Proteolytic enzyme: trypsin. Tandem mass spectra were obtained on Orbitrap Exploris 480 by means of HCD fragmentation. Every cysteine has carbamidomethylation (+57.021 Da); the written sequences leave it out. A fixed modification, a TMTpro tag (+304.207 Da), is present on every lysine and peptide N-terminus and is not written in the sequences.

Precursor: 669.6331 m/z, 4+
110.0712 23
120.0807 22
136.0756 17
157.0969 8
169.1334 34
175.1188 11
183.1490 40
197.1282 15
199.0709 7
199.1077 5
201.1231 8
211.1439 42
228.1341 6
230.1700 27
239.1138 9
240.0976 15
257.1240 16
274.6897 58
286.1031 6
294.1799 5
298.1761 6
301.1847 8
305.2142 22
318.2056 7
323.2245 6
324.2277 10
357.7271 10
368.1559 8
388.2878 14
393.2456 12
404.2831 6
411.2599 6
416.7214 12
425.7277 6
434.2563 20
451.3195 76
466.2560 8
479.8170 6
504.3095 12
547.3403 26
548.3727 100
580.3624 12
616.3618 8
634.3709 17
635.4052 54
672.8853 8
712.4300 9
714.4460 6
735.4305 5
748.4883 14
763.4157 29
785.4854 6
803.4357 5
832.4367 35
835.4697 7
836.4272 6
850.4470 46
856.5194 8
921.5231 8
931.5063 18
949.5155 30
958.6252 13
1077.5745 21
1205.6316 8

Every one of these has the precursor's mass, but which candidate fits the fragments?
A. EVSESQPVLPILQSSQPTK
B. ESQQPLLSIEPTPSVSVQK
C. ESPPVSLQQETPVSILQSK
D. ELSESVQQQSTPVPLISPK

D
Matched b and y ion counts: 4 for A, 2 for B, 2 for C and 16 for D.

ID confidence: secure, 99%
Fragment ions: 548.37 = y2, 451.32 = y1, 274.69 = y2++, 635.41 = y3, 850.45 = b5, 211.14 = PL internal, 183.15 = PL-CO internal, 832.44 = b5-H2O, 169.13 = PV-CO internal, 949.52 = b6, 763.42 = b4, 547.34 = b2, 305.21 = whole tag, 1077.57 = b7, 434.26 = b1, 931.51 = b6-H2O, 634.37 = b3, 257.12 = QQ internal, 197.13 = PV internal, 748.49 = y4, 958.63 = y6, 324.23 = PLI internal, 616.36 = b3-H2O, 921.52 = a6, 201.12 = LS internal, 1205.63 = b8, 318.21 = y3++, 411.26 = PLIS internal, 479.82 = y6++, 228.13 = VQ internal, 298.18 = TPV internal, 294.18 = PVP internal, 199.11 = TP internal